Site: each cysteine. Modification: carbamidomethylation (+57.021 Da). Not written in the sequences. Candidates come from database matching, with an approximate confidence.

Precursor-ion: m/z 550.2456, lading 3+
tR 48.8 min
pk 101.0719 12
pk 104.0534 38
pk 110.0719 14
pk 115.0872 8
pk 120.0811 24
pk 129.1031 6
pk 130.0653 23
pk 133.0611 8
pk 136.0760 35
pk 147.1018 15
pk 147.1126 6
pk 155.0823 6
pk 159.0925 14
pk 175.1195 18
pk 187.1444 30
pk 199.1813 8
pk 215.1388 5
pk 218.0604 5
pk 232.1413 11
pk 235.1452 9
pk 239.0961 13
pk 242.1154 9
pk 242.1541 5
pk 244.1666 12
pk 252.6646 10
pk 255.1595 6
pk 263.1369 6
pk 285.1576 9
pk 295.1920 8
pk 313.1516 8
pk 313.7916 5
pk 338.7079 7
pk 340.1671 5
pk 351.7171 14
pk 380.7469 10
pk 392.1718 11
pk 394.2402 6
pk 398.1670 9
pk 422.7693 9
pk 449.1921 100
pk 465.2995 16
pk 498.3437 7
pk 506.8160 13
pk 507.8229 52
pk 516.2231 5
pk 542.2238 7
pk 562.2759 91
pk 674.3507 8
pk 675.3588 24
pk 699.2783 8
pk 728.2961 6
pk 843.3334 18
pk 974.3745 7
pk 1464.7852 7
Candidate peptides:
1. SGPAGGDWDMLIGCGR 0.99
Mass error: +1.0 ppm | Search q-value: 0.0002 | Observed mass: 1647.715 Da | Termini: one end was not made by the enzyme | Order taken from the database: S1-P3, G5-D7
Ions assigned:
* 104.0534 = imm. M
* 155.0823 = internal GP
* 159.0925 = imm. W
* 175.1195 = y1
* 218.0604 = internal GC
* 232.1413 = y2
* 242.1154 = b3
* 285.1576 = a4
* 313.1516 = b4
* 392.1718 = y3
* 398.1670 = internal PAGGD
* 449.1921 = y4
* 542.2238 = b7
* 562.2759 = y5
* 675.3588 = y6
* 728.2961 = b8
* 843.3334 = b9
* 974.3745 = b10

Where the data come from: Proteolysis: trypsin. Fragmentation was carried out by HCD, with Q Exactive HF as the instrument.